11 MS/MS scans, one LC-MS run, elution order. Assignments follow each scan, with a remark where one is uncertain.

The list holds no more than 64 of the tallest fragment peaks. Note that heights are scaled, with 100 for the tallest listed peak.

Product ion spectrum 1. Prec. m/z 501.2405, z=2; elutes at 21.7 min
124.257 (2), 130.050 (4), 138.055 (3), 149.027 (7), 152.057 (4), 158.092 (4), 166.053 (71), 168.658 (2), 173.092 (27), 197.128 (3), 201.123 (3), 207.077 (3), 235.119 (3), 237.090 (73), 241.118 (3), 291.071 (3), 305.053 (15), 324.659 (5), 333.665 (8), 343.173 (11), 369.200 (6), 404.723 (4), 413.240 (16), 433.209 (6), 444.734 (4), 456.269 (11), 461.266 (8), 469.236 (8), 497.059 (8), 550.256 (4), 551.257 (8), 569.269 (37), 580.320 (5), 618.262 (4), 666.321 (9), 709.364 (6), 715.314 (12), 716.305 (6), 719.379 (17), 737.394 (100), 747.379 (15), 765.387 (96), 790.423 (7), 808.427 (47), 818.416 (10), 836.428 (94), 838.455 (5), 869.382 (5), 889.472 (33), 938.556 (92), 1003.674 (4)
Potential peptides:
1. EGRPEPVAM[Oxidation] 95%
Fragment matches: 166.053 (y1) | 173.092 (y2-CH4SO) | 197.128 (internal-PV) | 237.090 (y2) | 324.659 (b6-H2O++) | 333.665 (b6++) | 343.173 (b3) | 433.209 (y4) | 551.257 (b5-H2O) | 569.269 (b5) | 666.321 (b6) | 737.394 (a7) | 747.379 (b7-H2O) | 765.387 (b7) | 808.427 (a8) | 818.416 (b8-H2O) | 836.428 (b8)

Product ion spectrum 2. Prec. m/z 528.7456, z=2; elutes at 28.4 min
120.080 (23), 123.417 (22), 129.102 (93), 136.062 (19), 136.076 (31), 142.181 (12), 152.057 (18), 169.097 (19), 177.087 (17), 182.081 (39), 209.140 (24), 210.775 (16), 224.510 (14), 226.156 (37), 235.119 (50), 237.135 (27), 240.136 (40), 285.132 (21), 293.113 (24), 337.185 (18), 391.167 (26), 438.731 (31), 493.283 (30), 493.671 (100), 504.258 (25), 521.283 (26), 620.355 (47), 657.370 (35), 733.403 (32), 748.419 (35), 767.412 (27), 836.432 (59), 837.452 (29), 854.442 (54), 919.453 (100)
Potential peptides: unassigned

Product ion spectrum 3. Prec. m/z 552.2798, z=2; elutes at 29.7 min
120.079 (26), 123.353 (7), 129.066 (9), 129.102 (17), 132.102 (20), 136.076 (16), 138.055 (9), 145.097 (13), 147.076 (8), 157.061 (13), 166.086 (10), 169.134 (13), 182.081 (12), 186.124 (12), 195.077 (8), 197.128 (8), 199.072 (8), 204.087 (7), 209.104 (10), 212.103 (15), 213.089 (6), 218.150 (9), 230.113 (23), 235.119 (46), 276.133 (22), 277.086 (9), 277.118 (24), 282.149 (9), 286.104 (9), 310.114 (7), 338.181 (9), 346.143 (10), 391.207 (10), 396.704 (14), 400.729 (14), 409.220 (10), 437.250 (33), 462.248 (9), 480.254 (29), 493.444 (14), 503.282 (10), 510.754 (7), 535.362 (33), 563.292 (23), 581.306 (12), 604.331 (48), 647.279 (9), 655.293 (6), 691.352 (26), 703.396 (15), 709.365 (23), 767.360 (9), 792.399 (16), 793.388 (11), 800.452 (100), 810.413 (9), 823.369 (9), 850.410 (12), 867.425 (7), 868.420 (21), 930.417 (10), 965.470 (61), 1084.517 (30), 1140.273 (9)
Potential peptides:
1. HATVATQTQF 99%
Fragment matches: 120.079 (Imm-F) | 166.086 (y1) | 209.104 (b2) | 276.133 (y2-H2O) | 277.118 (y2-NH3) | 282.149 (b6-H2O++) | 391.207 (b4-H2O) | 396.704 (b8-H2O++) | 409.220 (b4) | 462.248 (b5-H2O) | 480.254 (b5) | 563.292 (b6-H2O) | 581.306 (b6) | 691.352 (b7-H2O) | 709.365 (b7) | 792.399 (b8-H2O) | 793.388 (b8-NH3) | 810.413 (b8)

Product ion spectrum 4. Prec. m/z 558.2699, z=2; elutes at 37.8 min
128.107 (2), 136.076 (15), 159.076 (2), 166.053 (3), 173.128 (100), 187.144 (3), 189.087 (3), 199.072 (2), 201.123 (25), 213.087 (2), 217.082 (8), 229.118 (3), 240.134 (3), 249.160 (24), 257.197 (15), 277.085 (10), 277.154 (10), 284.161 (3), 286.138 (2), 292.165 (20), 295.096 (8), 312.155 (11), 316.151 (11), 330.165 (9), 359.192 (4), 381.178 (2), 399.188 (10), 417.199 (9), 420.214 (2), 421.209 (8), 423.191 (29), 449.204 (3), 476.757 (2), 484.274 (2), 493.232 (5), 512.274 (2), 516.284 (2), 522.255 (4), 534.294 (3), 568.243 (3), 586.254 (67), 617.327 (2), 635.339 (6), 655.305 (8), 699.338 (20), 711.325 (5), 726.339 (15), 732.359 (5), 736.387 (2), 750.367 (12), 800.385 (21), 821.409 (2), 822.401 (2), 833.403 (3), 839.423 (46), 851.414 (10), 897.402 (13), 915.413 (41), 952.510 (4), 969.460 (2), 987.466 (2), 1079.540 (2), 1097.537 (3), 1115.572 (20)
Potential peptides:
1. SLDTIYKEM[Oxidation] 99%
Fragment matches: 136.076 (Imm-Y) | 166.053 (y1) | 173.128 (a2) | 189.087 (internal-DT-CO) | 199.072 (internal-DT-H2O) | 201.123 (b2) | 217.082 (internal-DT) | 229.118 (internal-LD) | 249.160 (internal-IY-CO) | 277.085 (y2-H2O) | 277.154 (internal-IY) | 292.165 (internal-YK) | 295.096 (y2) | 312.155 (internal-LDT-H2O) | 316.151 (b3) | 330.165 (internal-LDT) | 359.192 (y3-CH4SO) | 399.188 (b4-H2O) | 417.199 (b4) | 421.209 (internal-YKE) | 423.191 (y3) | 449.204 (y7-H2O++) | 493.232 (internal-DTIY) | 512.274 (b5-H2O) | 522.255 (y4-CH4SO) | 534.294 (internal-IYKE) | 568.243 (y4-H2O) | 586.254 (y4) | 635.339 (y5-CH4SO) | 699.338 (y5) | 736.387 (y6-CH4SO) | 800.385 (y6) | 851.414 (y7-CH4SO) | 897.402 (y7-H2O) | 915.413 (y7)

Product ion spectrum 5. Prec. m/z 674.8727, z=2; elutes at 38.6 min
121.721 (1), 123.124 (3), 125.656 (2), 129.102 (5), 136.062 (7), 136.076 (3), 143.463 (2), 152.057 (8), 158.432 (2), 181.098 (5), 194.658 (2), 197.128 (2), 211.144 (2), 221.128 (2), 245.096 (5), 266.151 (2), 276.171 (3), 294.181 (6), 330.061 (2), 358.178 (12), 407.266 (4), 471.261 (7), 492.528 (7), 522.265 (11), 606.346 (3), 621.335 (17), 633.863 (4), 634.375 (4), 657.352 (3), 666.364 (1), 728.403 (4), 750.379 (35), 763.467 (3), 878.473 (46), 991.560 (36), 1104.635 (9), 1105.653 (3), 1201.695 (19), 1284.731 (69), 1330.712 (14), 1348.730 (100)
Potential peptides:
1. M[Oxidation]PLLKEVPRSY 99%
Fragment matches: 136.076 (Imm-Y) | 181.098 (b2-CH4SO) | 197.128 (internal-VP) | 211.144 (internal-PL) | 245.096 (b2) | 294.181 (b3-CH4SO) | 358.178 (b3) | 407.266 (b4-CH4SO) | 471.261 (b4) | 522.265 (y4) | 621.335 (y5) | 666.364 (precursor-NH3++) | 728.403 (b6) | 750.379 (y6) | 763.467 (b7-CH4SO) | 878.473 (y7) | 991.560 (y8) | 1104.635 (y9) | 1201.695 (y10) | 1348.730 (precursor)

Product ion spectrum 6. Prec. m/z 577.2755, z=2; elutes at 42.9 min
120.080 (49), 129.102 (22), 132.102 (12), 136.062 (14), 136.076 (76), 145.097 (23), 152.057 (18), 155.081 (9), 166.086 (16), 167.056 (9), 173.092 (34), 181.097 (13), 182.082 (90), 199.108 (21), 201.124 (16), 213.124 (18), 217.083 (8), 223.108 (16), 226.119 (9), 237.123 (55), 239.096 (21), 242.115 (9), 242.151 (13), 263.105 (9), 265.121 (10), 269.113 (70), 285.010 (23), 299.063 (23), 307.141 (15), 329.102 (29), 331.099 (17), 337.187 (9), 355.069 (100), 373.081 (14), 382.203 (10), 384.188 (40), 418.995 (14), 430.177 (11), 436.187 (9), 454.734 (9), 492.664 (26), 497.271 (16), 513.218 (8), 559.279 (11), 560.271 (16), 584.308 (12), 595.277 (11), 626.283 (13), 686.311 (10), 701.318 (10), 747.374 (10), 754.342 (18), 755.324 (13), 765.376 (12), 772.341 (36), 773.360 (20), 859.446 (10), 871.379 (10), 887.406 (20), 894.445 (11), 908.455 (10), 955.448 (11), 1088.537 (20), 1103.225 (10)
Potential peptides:
1. TASEPSAQLSY 95%
Fragment matches: 136.076 (Imm-Y) | 145.097 (a2) | 155.081 (b2-H2O) | 173.092 (b2) | 182.082 (y1) | 242.115 (b3-H2O) | 269.113 (y2) | 382.203 (y3) | 384.188 (internal-PSAQ) | 497.271 (internal-PSAQL) | 584.308 (internal-PSAQLS) | 626.283 (b7-H2O) | 747.374 (y7-H2O) | 754.342 (b8-H2O) | 755.324 (b8-NH3) | 765.376 (y7) | 772.341 (b8) | 955.448 (b10-NH3)

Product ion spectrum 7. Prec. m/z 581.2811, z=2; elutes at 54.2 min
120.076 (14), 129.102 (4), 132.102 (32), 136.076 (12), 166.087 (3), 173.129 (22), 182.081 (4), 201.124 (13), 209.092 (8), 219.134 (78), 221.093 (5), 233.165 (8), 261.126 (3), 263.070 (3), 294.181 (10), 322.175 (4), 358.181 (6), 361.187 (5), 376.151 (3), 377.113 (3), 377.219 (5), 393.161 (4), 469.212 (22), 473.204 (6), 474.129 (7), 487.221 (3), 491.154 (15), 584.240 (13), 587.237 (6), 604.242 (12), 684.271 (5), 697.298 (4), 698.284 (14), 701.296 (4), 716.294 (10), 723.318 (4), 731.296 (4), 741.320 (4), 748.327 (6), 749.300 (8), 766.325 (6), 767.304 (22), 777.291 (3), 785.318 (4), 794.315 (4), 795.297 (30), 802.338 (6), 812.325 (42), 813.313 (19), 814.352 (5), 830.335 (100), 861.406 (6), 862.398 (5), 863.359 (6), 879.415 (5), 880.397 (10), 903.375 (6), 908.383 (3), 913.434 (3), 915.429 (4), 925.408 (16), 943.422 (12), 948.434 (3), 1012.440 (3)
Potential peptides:
1. EPIM[Oxidation]DNNISL 98%
Fragment matches: 132.102 (y1) | 201.124 (y2-H2O) | 209.092 (b2-H2O) | 219.134 (y2) | 261.126 (internal-IM[Oxidation]) | 263.070 (internal-M[Oxidation]D) | 322.175 (b3-H2O) | 358.181 (internal-PIM[Oxidation]) | 376.151 (internal-IM[Oxidation]D) | 377.113 (internal-M[Oxidation]DN) | 469.212 (b4-H2O) | 473.204 (internal-PIM[Oxidation]D) | 487.221 (b4) | 491.154 (internal-M[Oxidation]DNN) | 584.240 (b5-H2O) | 698.284 (b6-H2O) | 701.296 (internal-PIM[Oxidation]DNN) | 716.294 (b6) | 802.338 (a7) | 812.325 (b7-H2O) | 813.313 (b7-NH3) | 830.335 (b7) | 915.429 (a8) | 925.408 (b8-H2O) | 943.422 (b8) | 1012.440 (b9-H2O)

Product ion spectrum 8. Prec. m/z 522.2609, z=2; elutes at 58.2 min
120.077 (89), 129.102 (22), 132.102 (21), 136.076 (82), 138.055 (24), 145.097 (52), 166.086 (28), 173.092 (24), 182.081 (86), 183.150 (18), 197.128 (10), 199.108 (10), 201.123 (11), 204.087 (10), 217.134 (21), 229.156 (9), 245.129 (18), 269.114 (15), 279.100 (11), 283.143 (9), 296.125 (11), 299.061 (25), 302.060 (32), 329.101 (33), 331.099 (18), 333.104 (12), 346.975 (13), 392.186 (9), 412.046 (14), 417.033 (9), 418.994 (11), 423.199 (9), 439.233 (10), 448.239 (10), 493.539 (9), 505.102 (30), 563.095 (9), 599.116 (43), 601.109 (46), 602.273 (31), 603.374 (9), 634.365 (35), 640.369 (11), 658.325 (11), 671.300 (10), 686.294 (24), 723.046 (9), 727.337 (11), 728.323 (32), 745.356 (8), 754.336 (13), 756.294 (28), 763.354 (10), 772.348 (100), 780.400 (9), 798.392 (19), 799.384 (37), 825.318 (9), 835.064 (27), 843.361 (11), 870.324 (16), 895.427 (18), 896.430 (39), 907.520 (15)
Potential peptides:
1. FPLEDFYL 65%
Fragment matches: 120.077 (Imm-F) | 132.102 (y1) | 136.076 (Imm-Y) | 217.134 (a2) | 245.129 (b2) | 602.273 (b5) | 686.294 (y5) | 799.384 (y6) | 896.430 (y7)

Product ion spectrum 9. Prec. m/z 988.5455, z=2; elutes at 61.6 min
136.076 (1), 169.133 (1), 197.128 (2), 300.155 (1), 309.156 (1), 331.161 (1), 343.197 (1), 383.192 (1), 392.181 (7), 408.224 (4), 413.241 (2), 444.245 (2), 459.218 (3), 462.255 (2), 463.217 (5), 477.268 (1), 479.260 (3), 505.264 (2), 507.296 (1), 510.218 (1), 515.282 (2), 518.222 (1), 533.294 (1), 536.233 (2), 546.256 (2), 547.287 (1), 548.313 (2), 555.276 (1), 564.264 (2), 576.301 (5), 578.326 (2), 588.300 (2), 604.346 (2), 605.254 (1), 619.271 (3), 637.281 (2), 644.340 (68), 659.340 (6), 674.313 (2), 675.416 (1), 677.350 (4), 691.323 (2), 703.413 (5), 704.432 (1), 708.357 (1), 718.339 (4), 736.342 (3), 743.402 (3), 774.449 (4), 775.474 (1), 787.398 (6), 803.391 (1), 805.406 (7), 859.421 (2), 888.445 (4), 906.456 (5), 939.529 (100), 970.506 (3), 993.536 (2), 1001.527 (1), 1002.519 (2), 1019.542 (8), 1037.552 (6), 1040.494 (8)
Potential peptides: unassigned

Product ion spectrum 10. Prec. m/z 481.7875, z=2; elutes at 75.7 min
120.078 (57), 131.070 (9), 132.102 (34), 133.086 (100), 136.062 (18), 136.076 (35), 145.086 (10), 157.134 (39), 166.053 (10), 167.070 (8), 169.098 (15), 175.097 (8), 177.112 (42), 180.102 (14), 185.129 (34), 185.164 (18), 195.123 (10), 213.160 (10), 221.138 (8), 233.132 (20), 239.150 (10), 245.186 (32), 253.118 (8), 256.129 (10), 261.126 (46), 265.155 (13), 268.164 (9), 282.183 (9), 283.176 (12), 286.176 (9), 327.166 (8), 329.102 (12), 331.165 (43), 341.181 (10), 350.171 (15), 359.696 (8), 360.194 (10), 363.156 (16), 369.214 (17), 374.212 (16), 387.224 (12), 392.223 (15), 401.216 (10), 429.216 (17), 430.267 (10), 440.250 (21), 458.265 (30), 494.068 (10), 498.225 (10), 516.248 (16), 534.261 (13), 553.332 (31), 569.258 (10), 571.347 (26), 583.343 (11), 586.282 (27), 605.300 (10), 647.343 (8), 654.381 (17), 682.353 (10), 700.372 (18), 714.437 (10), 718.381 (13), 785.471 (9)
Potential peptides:
1. LATTM[Oxidation]IAIL 98%
Fragment matches: 132.102 (y1) | 157.134 (a2) | 185.129 (b2) | 245.186 (y2) | 268.164 (b3-H2O) | 286.176 (b3) | 369.214 (b4-H2O) | 387.224 (b4) | 516.248 (b5-H2O) | 534.261 (b5) | 583.343 (b6-CH4SO) | 647.343 (b6) | 654.381 (b7-CH4SO) | 700.372 (b7-H2O) | 714.437 (y7-CH4SO) | 718.381 (b7) | 785.471 (y8-CH4SO)

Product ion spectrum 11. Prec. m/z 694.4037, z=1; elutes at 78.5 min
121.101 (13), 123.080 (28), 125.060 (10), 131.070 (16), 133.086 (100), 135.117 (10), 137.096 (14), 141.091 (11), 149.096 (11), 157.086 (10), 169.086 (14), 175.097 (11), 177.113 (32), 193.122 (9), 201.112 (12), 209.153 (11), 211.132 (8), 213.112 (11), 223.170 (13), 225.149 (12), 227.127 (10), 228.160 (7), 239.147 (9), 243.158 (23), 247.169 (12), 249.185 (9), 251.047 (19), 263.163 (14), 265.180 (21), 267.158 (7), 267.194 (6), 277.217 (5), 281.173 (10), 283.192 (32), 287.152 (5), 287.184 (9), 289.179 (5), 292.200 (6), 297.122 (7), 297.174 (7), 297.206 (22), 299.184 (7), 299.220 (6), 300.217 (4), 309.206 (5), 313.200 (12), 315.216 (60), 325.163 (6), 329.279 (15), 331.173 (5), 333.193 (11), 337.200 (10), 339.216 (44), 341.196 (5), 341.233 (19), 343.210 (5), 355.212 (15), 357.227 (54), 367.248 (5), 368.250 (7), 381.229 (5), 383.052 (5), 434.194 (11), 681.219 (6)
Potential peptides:
1. AAAAAALH-[Amidated] 45%
Fragment matches: 339.216 (y3)

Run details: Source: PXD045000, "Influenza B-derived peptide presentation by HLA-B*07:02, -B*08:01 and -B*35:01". Species of origin: Homo sapiens. Conditions of this sample: strain: C1R.B*35:01; material: B-lymphoblastoid cells; genotype: transfected with HLA-B*35:01; treatment: uninfected; extract: HLA class I peptides immunopurified with W6/32 antibody; fraction: pool 1. The workflow contained no protease digestion step. Spectra from Q Exactive.